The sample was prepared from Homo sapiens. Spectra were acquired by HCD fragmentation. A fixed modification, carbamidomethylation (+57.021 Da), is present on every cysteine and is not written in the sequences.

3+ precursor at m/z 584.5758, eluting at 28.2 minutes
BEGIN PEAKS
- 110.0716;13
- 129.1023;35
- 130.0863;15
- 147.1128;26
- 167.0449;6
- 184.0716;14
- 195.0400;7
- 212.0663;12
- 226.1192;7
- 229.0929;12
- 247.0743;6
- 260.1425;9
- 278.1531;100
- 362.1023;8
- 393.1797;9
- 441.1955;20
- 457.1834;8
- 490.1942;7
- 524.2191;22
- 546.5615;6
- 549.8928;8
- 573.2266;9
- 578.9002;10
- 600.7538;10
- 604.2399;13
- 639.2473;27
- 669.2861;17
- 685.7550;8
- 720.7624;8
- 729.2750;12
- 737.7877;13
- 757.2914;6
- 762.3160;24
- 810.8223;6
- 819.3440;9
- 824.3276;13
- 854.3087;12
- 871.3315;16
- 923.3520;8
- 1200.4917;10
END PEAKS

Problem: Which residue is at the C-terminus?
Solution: K = lysine.

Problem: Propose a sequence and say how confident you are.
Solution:
1. NNGEHGFDNKDMDMK, confident, 99%

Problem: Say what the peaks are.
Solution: 147.1128 = y1, 278.1531 = y2, 393.1797 = y3, 524.2191 = y4, 639.2473 = y5, 441.1955 = y7++, 1200.4917 = y10, 600.7538 = y10++, 669.2861 = y11++, 762.3160 = y13++, 819.3440 = y14++, 546.5615 = y14+++, 229.0929 = b2, 871.3315 = b8, 737.7877 = b13++, 129.1023 = y1-H2O, 130.0863 = y1-NH3, 260.1425 = y2-H2O, 490.1942 = y8-NH3++, 810.8223 = y14-NH3++, 212.0663 = b2-NH3, 854.3087 = b8-NH3, 729.2750 = b13-NH3++, 578.9002 = precursor-NH3+++, 247.0743 = int DM, 362.1023 = int DMD, 457.1834 = int HGFD, 110.0716 = immonium H